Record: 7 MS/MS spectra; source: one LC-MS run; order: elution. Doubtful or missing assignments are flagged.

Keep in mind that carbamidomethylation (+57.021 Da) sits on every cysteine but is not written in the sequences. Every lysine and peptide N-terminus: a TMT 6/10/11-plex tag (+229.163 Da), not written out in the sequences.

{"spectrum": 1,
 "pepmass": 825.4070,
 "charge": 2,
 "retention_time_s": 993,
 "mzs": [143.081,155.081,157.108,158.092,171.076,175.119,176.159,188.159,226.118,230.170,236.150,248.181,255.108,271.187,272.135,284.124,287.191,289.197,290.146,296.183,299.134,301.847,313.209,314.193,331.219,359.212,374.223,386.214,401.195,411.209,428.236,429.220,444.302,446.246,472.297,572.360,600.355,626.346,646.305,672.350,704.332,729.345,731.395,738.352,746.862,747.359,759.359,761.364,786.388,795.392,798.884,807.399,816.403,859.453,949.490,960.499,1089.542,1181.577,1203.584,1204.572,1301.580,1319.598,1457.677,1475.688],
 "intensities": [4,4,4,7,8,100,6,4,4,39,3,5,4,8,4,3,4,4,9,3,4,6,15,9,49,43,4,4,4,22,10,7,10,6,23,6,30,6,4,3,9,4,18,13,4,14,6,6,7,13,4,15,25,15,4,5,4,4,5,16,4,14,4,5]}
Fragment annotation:
175.12 y1
331.22 y2
359.21 b1
230.17 tag ion
600.36 b3
816.40 precursor-H2O²⁺
472.30 b2
731.40 b4
1204.57 b8
859.45 b5
313.21 y2-H2O
1319.60 b9
738.35 b10²⁺
428.24 y3-H2O
444.30 a2
314.19 y2-NH3
158.09 y1-NH3
429.22 y3-NH3
572.36 a3
446.25 y3
960.50 b6
1475.69 b10
1457.68 b10-H2O
1089.54 b7
729.35 b10-H2O²⁺
272.14 DR internal
1301.58 b9-H2O
646.31 y10²⁺
157.11 y1-H2O
Proposed peptide: EIQMQTEDDRR (99%)
Precursor error: -2.9 ppm | Bonds covered: 10 of 10 | Precursor neutral mass: 1648.799 Da

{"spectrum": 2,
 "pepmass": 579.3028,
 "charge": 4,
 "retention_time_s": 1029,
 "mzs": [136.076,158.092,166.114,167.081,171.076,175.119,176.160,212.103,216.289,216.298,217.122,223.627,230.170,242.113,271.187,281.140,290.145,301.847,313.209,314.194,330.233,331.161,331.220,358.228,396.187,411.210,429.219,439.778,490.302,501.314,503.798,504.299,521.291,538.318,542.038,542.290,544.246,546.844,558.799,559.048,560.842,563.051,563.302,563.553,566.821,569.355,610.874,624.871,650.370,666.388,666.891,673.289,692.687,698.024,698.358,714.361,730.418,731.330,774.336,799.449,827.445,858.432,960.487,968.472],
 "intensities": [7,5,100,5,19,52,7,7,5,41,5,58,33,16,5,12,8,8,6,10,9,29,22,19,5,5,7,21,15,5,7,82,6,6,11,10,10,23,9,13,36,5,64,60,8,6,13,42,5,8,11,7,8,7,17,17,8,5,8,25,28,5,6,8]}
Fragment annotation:
166.11 y2²⁺
504.30 b4²⁺
563.30 precursor-CH4SO⁴⁺
563.55 precursor-CH4SO⁴⁺ iso1
223.63 y3²⁺
175.12 y1
624.87 b6²⁺
560.84 b5²⁺
230.17 tag ion
331.22 y2
439.78 b3²⁺
358.23 b1
281.14 y4²⁺
314.19 y2-NH3
544.25 y4-NH3
330.23 a1
774.34 y6-NH3
136.08 Y immonium
429.22 y3-NH3
673.29 y5-NH3
521.29 b2
313.21 y2-H2O
158.09 y1-NH3
396.19 y6²⁺
650.37 YKE internal
Proposed peptide: QYKEIQM[Oxidation]QTEDDRR (99%)
Precursor error: +1.4 ppm | Bonds covered: 11 of 13 | Precursor neutral mass: 2313.182 Da

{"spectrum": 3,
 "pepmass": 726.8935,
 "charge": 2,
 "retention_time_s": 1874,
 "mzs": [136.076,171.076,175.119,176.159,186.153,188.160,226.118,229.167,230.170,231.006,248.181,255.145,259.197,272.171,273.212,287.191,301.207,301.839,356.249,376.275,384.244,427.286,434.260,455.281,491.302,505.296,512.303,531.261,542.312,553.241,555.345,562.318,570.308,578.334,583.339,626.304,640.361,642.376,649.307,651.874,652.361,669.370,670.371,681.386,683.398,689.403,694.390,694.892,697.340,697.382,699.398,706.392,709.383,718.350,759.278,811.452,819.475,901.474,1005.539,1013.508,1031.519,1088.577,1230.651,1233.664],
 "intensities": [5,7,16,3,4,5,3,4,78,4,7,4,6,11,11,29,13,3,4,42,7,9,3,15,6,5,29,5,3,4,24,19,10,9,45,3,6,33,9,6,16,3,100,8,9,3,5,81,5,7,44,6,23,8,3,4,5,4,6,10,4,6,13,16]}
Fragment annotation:
694.89 precursor-CH4SO²⁺
230.17 tag ion
376.28 y1
301.21 b1
273.21 a1
570.31 b4-CH4SO
1013.51 b8-CH4SO
578.33 y3
384.24 b2-CH4SO
1088.58 y8-CH4SO
706.39 y4
491.30 y2
1005.54 y7
819.48 y5
811.45 b6-CH4SO
Proposed peptide: AM[Oxidation]GELQSDK (90%)
Precursor error: +2.0 ppm | Bonds covered: 7 of 8 | Precursor neutral mass: 1451.772 Da

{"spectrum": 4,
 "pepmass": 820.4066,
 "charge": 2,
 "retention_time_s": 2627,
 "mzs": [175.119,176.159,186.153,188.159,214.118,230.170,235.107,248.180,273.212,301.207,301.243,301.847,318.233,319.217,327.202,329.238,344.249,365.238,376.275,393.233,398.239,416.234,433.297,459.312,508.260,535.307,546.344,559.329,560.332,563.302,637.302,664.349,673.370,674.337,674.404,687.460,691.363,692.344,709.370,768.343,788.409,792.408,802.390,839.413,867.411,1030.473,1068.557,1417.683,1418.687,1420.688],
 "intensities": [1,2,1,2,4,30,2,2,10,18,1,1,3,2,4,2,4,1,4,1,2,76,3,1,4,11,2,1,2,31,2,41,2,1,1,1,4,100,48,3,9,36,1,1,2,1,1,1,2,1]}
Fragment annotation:
230.17 tag ion
788.41 precursor-CH4SO²⁺
508.26 b2
376.28 y1
768.34 b4
867.41 b5
546.34 y3-CH4SO
637.30 b3
365.24 a1
393.23 b1
459.31 y2-CH4SO
839.41 a5
1068.56 y7-CH4SO
1030.47 b6
Proposed peptide: YDEMVYSM[Oxidation]K (90%)
Precursor error: -3.2 ppm | Bonds covered: 7 of 8 | Precursor neutral mass: 1638.799 Da

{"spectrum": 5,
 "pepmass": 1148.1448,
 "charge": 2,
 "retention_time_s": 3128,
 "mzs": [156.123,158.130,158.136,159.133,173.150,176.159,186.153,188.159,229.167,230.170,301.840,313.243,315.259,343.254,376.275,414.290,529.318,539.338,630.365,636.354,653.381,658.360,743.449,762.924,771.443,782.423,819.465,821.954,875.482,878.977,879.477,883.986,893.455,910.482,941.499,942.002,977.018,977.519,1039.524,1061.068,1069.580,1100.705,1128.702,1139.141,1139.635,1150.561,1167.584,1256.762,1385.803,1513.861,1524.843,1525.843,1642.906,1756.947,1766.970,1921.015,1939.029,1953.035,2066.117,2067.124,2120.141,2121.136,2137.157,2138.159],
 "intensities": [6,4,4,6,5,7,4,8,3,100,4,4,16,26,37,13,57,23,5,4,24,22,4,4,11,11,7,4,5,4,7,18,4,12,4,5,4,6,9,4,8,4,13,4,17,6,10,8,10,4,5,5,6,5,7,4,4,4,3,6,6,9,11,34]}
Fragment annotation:
230.17 tag ion
529.32 b3
376.28 y1
343.25 b1
653.38 y3
539.34 y2
658.36 b4
883.99 y10²⁺
1139.64 precursor-NH3²⁺
315.26 a1
414.29 b2
1128.70 b6
910.48 y5
782.42 y4
771.44 b5
1167.58 y7
1385.80 b8
1039.52 y6
1256.76 b7
819.47 y9²⁺
879.48 b11²⁺ iso1
1766.97 y10
977.52 y12²⁺ iso1
1150.56 y7-NH3
1642.91 b10
1756.95 b11
630.37 a4
1525.84 y8 iso1
1524.84 y8
875.48 y10-NH3²⁺
942.00 y11²⁺ iso1
893.46 y5-NH3
743.45 a5
878.98 b11²⁺
977.02 y12²⁺
762.92 y8²⁺
1513.86 b9
636.35 y3-NH3
821.95 b10²⁺
1139.14 precursor-H2O²⁺
1100.71 a6
1953.04 y12
941.50 y11²⁺
Proposed peptide: LADELKQEQENYK (99%)
Precursor error: +1.0 ppm | Bonds covered: 12 of 12 | Precursor neutral mass: 2294.275 Da

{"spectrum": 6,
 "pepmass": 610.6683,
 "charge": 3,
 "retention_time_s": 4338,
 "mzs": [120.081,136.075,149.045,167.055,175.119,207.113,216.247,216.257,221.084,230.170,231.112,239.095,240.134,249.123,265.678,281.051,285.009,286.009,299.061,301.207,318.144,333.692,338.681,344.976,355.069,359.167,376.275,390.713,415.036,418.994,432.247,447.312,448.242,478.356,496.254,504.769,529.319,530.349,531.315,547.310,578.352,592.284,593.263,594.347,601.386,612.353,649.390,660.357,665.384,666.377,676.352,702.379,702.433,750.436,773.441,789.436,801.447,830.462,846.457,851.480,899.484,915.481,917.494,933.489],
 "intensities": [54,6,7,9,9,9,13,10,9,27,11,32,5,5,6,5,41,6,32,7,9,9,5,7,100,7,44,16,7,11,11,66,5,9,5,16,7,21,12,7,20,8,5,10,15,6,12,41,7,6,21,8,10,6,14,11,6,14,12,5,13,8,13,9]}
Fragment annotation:
447.31 y2
120.08 F immonium
376.28 y1
230.17 tag ion
676.35 b4
578.35 y3
649.39 y4
846.46 b6
789.44 b5
933.49 b7
915.48 b7-H2O
547.31 b3
301.21 b1
612.35 b4-CH4SO
750.44 y5
448.24 b2
Proposed peptide: AM[Oxidation]VELGSFTAMAK (60%) / AMVELGSFTAM[Oxidation]AK (40%)
Same sequence; the site is what is uncertain.
Precursor neutral mass: 1828.983 Da

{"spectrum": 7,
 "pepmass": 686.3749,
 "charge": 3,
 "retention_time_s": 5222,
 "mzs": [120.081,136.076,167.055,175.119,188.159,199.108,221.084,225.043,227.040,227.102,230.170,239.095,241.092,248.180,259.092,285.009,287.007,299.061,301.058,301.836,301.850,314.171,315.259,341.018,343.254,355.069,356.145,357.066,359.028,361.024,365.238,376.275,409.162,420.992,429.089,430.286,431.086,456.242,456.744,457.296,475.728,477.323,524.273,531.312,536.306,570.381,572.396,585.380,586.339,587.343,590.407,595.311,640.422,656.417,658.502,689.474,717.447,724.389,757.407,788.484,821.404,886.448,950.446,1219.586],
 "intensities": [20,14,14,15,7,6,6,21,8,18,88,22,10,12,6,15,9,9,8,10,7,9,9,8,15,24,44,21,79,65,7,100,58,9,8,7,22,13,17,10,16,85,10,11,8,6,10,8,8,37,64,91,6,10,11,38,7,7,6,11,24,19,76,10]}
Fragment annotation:
376.28 y1
230.17 tag ion
120.08 F immonium
788.48 b5
457.30 b2
536.31 y2
717.45 b4
570.38 b3
Proposed peptide: QVLFALEQTDFCK (90%)
Precursor error: -2.0 ppm | Bonds covered: 6 of 12 | Precursor neutral mass: 2056.103 Da

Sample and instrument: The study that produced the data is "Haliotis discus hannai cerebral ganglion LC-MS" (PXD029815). The sample was sourced from Haliotis discus hannai. Recorded for this sample: run type: fraction series; material: cerebral ganglion; time of day: 00:00 (group D) and 12:00 (group L) mixed in TMT set. The proteins underwent trypsin digestion. Recorded with HCD fragmentation (instrument: LTQ FT).